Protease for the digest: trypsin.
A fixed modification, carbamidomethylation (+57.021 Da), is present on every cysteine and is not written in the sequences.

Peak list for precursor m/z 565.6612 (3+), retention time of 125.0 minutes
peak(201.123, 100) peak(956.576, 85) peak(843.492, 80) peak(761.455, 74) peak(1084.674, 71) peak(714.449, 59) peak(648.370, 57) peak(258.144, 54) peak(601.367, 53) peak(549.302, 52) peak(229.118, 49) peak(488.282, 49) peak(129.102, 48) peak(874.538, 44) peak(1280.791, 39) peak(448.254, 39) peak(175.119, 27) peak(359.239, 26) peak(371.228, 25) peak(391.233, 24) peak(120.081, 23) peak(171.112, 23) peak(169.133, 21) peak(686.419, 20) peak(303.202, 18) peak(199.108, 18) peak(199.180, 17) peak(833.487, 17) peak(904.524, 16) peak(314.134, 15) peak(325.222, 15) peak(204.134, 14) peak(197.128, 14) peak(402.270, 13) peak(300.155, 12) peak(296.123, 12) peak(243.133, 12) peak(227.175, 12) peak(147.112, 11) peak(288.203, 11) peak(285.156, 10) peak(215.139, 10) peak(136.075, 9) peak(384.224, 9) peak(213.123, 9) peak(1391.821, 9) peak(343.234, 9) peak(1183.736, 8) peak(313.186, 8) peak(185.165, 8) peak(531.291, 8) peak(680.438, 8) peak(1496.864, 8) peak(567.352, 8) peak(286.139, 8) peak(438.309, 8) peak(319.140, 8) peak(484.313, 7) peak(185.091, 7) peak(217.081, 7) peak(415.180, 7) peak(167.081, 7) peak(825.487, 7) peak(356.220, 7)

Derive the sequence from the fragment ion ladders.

At charge 3+, a precursor m/z of 565.6612 gives a neutral mass of 1693.962 Da.

From the C-terminus, the y series, with water plus one proton (19.018) as its origin:
y1 175.119: +156.101 = R
y2 288.203: +113.084 = L/I
y3 359.239: +71.036 = A
y4 488.282: +129.043 = E
y5 601.367: +113.085 = L/I
y6 714.449: +113.082 = L/I
y7 843.492: +129.043 = E
y8 956.576: +113.084 = L/I
y9 1084.674: +128.098 = K
y10 1183.736: +99.062 = V
y11 1280.791: +97.055 = P
y13 1496.864: +216.073 = a gap (could be D + T, or E + S, in either order)
Between the last y ion and the whole peptide (MH+): 198.11 = a gap (could be P + T, in either order)

b ladder from the N-terminus, baseline proton = 1.007:
b2 199.108: +198.101 = a gap (could be P + T, in either order)
b3 286.139: +87.031 = S
b4 415.180: +129.041 = E

From these steps alone: [gap 198.101]SEPVKLELLEALR. Any L could be I.

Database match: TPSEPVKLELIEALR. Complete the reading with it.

TP weighs 198.100, for the gap of 198.101.
Its calculated mass is 1693.961 Da, and the precursor gives 1693.962.

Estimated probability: 0.99
Peak assignments: {"167.081": "internal PS-H2O", "169.133": "internal PV-CO", "171.112": "a2+", "175.119": "y1+", "185.091": "internal PS", "197.128": "internal PV", "199.108": "b2+", "199.180": "internal LI-CO", "215.139": "internal LE-CO", "217.081": "internal SE", "227.175": "internal LI", "243.133": "internal LE", "258.144": "a3+", "286.139": "b3+", "288.203": "y2+", "296.123": "internal PSE-H2O", "314.134": "internal PSE", "325.222": "internal PVK", "356.220": "internal LEL", "359.239": "y3+", "371.228": "internal KLE", "415.180": "b4+", "438.309": "internal PVKL", "484.313": "internal KLEL", "488.282": "y4+", "567.352": "internal PVKLE", "601.367": "y5+", "714.449": "y6+", "825.487": "y7-H2O+", "843.492": "y7+", "956.576": "y8+", "1084.674": "y9+", "1183.736": "y10+", "1280.791": "y11+", "1391.821": "y12-H2O+", "1496.864": "y13+"}